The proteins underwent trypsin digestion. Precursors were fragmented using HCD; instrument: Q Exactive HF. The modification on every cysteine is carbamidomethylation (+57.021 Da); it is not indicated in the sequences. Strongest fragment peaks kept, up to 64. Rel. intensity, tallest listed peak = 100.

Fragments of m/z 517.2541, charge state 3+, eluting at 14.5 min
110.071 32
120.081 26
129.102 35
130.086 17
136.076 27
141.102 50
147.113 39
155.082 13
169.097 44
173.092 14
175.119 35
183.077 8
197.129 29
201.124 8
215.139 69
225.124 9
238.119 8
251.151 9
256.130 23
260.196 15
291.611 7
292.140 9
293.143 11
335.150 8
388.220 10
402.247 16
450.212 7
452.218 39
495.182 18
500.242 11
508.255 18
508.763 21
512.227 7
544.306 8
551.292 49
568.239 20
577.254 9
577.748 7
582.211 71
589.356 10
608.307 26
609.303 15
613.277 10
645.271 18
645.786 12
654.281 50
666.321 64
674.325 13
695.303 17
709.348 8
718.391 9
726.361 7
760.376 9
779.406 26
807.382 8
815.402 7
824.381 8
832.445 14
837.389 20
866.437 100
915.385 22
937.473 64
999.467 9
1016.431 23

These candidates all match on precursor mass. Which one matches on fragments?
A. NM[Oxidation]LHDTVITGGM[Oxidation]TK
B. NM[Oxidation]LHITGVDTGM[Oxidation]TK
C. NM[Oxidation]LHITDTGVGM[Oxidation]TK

Answer: C

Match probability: 90%
Assigned peaks: [(147.113, "y1 +K"), (452.218, "y4 +GM[Oxidation]T"), (551.292, "y5 +V"), (608.307, "y6 +G"), (709.348, "y7 +T"), (824.381, "y8 +D"), (512.227, "b4"), (726.361, "b6 +IT"), (999.467, "b9 +DTG"), (129.102, "y1-H2O"), (130.086, "y1-NH3"), (388.220, "y4-CH4SO"), (544.306, "y6-CH4SO"), (110.071, "H immonium")]
Probable second peptide in the scan: ELPGHTGYLSCCR [z=3] - y1 175.119, y2 335.150, y3 495.182, y4 582.211, y7 915.385, y8 1016.431